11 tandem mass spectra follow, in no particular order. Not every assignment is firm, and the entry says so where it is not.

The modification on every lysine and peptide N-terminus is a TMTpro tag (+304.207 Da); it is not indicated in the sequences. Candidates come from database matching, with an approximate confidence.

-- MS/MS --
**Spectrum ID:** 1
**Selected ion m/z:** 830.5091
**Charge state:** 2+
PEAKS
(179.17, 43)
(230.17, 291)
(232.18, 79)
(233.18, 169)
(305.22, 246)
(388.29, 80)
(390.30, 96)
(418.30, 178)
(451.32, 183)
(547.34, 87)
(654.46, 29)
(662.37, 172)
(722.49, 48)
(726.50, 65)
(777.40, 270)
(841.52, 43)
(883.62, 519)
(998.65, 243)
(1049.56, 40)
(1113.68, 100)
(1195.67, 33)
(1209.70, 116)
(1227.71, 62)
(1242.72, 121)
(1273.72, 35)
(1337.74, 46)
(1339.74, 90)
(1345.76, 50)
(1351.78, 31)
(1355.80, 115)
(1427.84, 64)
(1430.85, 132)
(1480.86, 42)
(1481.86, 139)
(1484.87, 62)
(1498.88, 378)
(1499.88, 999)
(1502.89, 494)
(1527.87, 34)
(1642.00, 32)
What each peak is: nothing assigned
Top candidate: no confident match

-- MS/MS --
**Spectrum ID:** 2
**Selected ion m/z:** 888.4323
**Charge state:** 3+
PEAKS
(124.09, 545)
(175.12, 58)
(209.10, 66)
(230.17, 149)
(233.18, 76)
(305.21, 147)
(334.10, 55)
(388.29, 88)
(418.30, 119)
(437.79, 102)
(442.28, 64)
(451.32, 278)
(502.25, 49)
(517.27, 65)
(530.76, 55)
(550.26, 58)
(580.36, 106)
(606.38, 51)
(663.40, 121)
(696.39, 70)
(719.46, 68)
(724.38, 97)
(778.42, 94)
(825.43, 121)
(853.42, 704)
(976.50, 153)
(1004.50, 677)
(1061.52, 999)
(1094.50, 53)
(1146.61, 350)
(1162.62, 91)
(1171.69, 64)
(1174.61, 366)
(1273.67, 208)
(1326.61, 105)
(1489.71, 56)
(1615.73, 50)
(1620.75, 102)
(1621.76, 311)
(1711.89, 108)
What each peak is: nothing assigned
Top candidate: unidentified

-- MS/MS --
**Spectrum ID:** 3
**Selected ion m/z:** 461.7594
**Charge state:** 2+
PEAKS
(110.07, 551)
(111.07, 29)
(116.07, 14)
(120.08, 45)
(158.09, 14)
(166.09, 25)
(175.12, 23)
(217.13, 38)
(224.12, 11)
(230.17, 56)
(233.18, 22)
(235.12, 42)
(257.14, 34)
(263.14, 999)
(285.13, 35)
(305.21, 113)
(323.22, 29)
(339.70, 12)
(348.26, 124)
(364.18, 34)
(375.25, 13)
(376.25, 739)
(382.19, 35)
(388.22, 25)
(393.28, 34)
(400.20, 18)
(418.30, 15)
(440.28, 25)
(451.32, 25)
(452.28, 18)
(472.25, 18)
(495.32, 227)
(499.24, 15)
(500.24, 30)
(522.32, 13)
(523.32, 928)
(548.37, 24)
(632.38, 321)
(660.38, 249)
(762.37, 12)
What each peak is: nothing assigned
Top candidate: unidentified

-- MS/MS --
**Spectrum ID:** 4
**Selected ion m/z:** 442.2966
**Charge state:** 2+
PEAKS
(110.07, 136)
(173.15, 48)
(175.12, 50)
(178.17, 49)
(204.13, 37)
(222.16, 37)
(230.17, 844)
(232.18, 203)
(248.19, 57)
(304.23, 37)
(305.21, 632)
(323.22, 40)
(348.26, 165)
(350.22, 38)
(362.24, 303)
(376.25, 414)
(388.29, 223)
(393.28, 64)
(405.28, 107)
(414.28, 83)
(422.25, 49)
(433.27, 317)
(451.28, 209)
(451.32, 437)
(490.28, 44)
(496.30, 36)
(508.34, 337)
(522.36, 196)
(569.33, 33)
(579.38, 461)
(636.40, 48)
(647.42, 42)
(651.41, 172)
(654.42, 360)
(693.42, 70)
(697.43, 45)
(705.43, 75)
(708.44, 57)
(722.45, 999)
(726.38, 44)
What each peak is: nothing assigned
Top candidate: unidentified

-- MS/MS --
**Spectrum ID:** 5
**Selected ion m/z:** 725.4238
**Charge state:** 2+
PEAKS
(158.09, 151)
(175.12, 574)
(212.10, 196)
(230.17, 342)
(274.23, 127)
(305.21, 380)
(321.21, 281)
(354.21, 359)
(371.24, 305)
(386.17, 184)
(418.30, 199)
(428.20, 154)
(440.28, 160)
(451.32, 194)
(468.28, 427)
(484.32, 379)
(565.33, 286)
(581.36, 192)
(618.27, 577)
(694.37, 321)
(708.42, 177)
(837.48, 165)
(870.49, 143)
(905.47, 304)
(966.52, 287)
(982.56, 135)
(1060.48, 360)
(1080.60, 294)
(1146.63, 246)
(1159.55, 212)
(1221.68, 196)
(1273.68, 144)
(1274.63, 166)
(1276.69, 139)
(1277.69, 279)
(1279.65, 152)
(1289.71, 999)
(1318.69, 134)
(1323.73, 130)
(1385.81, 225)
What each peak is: y1+ +R (175.12) | y3+ +PV (371.24) | y4+ +L (484.32) | y8+ (982.56) | b1+ +Y (468.28) | b2+ +L (581.36) | b4+ +QQ (837.48) | b5+ +E (966.52) | y1-NH3+ (158.09) | y3-NH3+ (354.21) | a1+ (440.28) | int QQE (386.17) | cleaved tag (305.21)
Top candidate: YLQQELPVR
Confidence: 85%
Modified residues: only the fixed ones | Precursor error: +1.3 ppm | Intensity explained: 35% | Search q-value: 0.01 | Protein match: Branched-chain alpha-ketoacid dehydrogenase kinase (Bckdk, O55028) | Organism: Mus musculus | Residues whose order the peaks leave open: P7-V8

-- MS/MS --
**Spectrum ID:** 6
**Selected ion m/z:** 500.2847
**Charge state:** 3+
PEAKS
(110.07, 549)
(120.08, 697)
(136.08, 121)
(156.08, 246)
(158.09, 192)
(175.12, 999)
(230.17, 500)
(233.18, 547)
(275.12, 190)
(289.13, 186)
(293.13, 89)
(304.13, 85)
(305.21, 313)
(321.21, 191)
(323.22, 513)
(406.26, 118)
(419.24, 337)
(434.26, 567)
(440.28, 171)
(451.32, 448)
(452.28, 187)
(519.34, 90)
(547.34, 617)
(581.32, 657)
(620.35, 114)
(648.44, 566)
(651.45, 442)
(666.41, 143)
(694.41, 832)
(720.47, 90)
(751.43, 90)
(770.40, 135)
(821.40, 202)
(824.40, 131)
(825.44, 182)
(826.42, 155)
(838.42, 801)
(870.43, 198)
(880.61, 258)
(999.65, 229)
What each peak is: nothing assigned
Top candidate: not identified

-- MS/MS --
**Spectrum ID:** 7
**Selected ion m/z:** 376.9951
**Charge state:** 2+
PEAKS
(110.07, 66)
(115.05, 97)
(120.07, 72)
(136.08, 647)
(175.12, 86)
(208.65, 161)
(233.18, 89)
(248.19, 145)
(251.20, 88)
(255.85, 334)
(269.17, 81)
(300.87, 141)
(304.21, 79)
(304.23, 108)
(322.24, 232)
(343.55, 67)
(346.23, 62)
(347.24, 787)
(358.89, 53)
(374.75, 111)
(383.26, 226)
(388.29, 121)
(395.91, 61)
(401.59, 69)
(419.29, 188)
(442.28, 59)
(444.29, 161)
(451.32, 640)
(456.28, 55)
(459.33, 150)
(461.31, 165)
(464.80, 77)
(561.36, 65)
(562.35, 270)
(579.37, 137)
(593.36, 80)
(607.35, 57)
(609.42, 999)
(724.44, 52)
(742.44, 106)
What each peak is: nothing assigned
Top candidate: none found

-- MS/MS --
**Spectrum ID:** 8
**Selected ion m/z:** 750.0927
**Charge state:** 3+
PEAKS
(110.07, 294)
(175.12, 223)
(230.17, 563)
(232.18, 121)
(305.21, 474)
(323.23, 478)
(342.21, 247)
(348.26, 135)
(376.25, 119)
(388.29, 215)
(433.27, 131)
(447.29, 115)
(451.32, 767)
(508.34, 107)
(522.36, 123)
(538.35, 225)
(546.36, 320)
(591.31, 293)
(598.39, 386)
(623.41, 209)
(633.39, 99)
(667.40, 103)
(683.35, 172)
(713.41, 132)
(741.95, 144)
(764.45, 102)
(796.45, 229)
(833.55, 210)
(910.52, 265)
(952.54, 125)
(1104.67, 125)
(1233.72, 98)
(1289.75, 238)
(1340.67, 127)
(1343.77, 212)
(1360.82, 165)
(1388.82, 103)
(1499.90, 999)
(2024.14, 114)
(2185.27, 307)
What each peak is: y1+ +K (451.32) | y2+ +F (598.39) | y3+ +D (713.41) | b4+ (1104.67) | b6+ +QG (1289.75) | b7+ +V (1388.82) | y4-CH4SO+ (796.45) | y6-CH4SO+ (952.54) | a7+ (1360.82) | cleaved tag (305.21)
Top candidate: KYGFQGVM[+15.9949]DFK
Confidence: 90%
Modified residues: oxidation on M8 | Precursor error: +0.9 ppm | Intensity explained: 29% | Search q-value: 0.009 | Protein match: Phytanoyl-CoA dioxygenase, peroxisomal (Phyh, O35386) | Organism: Mus musculus | Residues whose order the peaks leave open: K1-F4, Q5-G6

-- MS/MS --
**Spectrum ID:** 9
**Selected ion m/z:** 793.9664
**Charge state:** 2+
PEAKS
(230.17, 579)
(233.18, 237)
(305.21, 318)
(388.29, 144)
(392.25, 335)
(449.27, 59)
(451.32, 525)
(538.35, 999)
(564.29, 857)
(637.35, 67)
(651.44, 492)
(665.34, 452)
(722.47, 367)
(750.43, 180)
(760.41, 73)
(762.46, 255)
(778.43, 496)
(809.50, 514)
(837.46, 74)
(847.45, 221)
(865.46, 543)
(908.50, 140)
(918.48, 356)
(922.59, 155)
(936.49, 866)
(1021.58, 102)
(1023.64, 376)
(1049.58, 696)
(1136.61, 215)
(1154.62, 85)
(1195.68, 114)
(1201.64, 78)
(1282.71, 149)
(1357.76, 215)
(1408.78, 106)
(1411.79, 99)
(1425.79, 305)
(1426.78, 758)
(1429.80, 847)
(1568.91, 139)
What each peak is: y1+ +K (451.32) | y2+ +S (538.35) | y3+ +I (651.44) | y4+ +A (722.47) | y5+ +S (809.50) | y9+ (1195.68) | b1+ +S (392.25) | b2+ +G (449.27) | b5+ +TID (778.43) | b6+ +S (865.46) | b7+ +A (936.49) | b8+ +I (1049.58) | b9+ +S (1136.61) | b5-H2O+ (760.41) | b6-H2O+ (847.45) | b7-H2O+ (918.48) | a5+ (750.43) | a6+ (837.46) | a7+ (908.50) | a8+ (1021.58) | cleaved tag (305.21)
Top candidate: SGTIDSAISK
Confidence: 65%
Other contenders: SGTIDASISK (prob. 5%)
Two adjacent residues could be the other way round.

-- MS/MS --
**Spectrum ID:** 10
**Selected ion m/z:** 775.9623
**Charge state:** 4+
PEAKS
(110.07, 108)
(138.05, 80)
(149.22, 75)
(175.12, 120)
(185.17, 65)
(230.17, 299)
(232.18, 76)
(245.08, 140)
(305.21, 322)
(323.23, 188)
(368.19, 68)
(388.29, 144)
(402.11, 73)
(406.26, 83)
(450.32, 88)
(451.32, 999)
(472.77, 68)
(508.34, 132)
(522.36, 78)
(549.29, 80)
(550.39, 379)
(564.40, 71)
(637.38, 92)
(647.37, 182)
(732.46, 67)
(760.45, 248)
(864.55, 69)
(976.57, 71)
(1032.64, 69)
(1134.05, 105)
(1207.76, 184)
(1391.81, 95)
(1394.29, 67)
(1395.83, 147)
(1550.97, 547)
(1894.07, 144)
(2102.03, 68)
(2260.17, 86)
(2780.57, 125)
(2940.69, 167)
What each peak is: y1+ +K (451.32) | y2+ +G (508.34) | y3+ +E (637.38) | y12+ (1894.07) | b2+ +ED (549.29) | b5+ +LKL (1207.76) | y4-H2O+ (732.46) | a1+ (406.26) | cleaved tag (305.21)
Top candidate: EDLKLPEGELGKEIEGK
Confidence: 90%
Modified residues: only the fixed ones | Precursor error: +0.9 ppm | Intensity explained: 34% | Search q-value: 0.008 | Residues whose order the peaks leave open: E1-D2, L3-L5, P6-I14

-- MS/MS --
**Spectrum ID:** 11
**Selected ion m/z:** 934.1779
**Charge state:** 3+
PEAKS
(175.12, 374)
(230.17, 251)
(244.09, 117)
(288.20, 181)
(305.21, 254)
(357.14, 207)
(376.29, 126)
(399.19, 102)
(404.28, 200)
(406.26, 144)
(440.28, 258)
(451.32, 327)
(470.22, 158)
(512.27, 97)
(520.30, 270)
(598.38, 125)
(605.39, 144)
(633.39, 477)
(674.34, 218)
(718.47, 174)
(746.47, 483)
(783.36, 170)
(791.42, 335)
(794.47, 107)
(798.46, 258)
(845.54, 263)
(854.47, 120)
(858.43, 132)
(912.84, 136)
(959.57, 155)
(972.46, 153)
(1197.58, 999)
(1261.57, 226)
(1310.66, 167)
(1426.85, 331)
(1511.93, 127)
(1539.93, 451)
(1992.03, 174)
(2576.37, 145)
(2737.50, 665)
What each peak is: nothing assigned
Top candidate: no peptide assigned

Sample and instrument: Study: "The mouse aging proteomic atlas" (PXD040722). Source species: Mus musculus. Digest: trypsin. Spectra were acquired on Orbitrap Fusion Lumos.